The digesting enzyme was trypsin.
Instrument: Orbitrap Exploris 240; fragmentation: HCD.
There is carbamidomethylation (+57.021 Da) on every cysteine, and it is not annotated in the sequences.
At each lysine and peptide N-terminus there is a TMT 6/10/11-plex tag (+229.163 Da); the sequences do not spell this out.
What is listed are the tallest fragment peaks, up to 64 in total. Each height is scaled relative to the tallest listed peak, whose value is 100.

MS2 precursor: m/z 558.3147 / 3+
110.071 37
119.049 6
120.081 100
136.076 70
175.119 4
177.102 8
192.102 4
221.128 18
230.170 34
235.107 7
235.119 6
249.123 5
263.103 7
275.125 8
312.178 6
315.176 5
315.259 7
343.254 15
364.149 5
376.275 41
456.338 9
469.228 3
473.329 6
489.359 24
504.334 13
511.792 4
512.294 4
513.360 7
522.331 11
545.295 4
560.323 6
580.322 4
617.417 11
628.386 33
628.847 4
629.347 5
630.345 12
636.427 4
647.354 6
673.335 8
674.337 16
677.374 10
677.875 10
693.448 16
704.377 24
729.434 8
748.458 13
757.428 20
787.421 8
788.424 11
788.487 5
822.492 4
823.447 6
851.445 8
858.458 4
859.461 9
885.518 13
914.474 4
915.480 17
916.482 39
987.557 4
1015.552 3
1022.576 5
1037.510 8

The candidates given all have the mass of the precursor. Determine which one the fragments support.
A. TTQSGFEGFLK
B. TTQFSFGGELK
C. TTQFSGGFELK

Candidate A: TTQSGFEGFLK.

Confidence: very high, 99%
Fragment annotation: 120.081 -> immonium F; 230.170 -> cleaved tag; 376.275 -> y1; 489.359 -> y2; 560.323 -> b3; 629.347 -> b4-H2O; 636.427 -> y3; 647.354 -> b4; 693.448 -> y4; 704.377 -> b5; 822.492 -> y5; 823.447 -> a6; 851.445 -> b6; 1037.510 -> b8
Probably co-isolated: LLGDEYTFDFPPHHHMIQK/5 at m/z 557.49, with 456.338 -> b2; 504.334 -> y2; 513.360 -> b3; 617.417 -> y3; 628.386 -> b4; 748.458 -> y4; 757.428 -> b5; 885.518 -> y5; 1022.576 -> y6